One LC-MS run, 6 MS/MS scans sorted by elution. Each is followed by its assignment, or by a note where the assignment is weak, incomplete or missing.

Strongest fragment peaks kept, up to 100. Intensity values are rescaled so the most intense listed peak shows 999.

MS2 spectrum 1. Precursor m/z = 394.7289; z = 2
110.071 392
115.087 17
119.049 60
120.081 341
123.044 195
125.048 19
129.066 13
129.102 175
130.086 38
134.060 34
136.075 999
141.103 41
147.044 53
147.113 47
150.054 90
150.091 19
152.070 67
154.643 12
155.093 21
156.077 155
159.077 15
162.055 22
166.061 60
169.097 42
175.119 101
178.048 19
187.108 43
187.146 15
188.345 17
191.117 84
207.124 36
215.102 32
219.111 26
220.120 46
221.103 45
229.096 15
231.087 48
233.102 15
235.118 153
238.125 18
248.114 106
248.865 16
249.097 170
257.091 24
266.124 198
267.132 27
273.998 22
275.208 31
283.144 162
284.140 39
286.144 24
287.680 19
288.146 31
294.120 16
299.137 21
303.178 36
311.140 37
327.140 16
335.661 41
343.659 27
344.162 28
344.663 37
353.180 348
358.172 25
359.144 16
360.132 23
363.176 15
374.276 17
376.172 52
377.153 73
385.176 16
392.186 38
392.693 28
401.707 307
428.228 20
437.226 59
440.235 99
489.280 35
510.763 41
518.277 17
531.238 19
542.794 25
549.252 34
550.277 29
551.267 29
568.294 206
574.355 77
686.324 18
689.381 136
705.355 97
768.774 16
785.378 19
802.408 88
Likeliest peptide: unassigned

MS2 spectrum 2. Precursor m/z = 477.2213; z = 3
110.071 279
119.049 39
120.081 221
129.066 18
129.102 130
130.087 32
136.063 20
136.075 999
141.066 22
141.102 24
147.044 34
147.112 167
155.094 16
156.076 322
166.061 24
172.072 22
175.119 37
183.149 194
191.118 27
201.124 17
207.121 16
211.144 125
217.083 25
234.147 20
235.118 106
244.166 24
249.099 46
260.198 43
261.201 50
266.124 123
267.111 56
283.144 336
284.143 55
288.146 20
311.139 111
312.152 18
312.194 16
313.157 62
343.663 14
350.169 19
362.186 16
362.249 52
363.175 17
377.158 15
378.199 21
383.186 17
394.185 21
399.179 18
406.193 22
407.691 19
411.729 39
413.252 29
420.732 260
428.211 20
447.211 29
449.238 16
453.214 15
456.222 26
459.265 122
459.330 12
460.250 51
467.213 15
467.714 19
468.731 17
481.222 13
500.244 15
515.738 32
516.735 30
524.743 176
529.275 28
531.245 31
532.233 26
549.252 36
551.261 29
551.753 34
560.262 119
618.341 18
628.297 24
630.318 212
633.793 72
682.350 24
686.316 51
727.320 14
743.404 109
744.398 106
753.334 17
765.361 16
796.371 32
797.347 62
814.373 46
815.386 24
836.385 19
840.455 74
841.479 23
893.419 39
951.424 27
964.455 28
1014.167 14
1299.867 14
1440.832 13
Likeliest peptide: not identified

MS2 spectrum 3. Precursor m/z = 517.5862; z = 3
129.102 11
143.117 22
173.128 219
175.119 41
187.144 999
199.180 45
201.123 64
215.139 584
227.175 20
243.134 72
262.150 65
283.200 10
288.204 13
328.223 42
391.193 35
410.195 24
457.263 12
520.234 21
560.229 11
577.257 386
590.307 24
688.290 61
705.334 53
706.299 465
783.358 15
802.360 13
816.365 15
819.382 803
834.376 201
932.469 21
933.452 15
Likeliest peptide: none found
Seems to contain ions of: TLLEGEESR, charge 2, m/z 517.26; its peaks: y1 175.12, b2 215.14, y2 262.15, b3 328.22, y3 391.19, b4 457.26, y4 520.23, y5 577.26, y6 706.30, y7 819.38, y8 932.47

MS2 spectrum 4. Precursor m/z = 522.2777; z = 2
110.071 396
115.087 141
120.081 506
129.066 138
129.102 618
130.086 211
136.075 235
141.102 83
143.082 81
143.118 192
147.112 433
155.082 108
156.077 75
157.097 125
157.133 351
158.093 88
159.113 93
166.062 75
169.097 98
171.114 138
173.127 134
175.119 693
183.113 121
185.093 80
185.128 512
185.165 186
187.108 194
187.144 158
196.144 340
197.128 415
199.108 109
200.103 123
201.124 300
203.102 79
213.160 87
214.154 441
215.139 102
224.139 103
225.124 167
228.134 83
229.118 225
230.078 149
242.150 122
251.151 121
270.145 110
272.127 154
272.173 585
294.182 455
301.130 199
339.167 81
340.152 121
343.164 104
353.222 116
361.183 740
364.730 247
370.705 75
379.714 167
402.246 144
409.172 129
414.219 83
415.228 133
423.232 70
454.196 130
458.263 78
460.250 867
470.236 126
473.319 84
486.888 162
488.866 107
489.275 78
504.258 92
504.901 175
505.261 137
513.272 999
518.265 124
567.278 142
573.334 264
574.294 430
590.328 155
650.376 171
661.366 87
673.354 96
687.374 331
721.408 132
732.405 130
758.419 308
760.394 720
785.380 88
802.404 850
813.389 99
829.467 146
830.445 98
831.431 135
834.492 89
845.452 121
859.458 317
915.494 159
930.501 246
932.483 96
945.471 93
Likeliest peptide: QLDNIVGER - firm, 99%
Bonds covered: 7 of 8
Protein match: Keratin, type II cytoskeletal 6B (KRT6B, P04259)
Protein's organism: Homo sapiens
Identified fragments:
* 158.09 = y1-NH3
* 175.12 = y1
* 214.15 = a2
* 224.14 = b2-H2O
* 225.12 = b2-NH3
* 242.15 = b2
* 339.17 = b3-H2O
* 340.15 = b3-NH3
* 343.16 = int(LDN)
* 361.18 = y3
* 454.20 = b4-NH3
* 460.25 = y4
* 513.27 = precursor-H2O^2
* 567.28 = b5-NH3
* 573.33 = y5
* 687.37 = y6
* 785.38 = y7-NH3
* 802.40 = y7
* 915.49 = y8

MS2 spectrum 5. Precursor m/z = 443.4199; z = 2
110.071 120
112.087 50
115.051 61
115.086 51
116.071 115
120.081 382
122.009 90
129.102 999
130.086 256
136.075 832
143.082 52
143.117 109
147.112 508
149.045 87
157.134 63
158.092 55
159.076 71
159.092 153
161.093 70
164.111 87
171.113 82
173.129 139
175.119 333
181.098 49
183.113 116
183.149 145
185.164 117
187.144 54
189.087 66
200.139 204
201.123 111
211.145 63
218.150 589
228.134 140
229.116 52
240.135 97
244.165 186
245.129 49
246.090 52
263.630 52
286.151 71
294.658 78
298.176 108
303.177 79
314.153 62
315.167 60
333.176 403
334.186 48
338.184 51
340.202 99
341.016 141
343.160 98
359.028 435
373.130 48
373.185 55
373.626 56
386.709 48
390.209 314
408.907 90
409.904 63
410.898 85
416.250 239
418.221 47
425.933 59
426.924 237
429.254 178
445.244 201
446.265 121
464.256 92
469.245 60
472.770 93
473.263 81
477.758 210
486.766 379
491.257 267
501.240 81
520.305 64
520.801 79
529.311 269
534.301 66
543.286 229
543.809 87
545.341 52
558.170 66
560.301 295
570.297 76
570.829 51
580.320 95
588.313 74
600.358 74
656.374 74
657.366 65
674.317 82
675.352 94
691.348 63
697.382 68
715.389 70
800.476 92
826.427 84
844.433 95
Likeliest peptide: not identified

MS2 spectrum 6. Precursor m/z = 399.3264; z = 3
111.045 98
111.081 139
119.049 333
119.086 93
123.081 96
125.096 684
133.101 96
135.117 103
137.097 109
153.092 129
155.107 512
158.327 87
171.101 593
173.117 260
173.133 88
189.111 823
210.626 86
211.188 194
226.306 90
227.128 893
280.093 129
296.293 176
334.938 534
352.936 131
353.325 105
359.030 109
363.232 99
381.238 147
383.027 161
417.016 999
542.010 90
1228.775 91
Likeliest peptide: none found

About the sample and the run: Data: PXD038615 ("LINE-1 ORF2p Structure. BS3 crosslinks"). Biological source: Homo sapiens. Sample details: material: purified full-length ORF2p protein; treatment: BS3 cross-linker. Protease used: trypsin. Instrument = Orbitrap Exploris 480; fragmentation = HCD.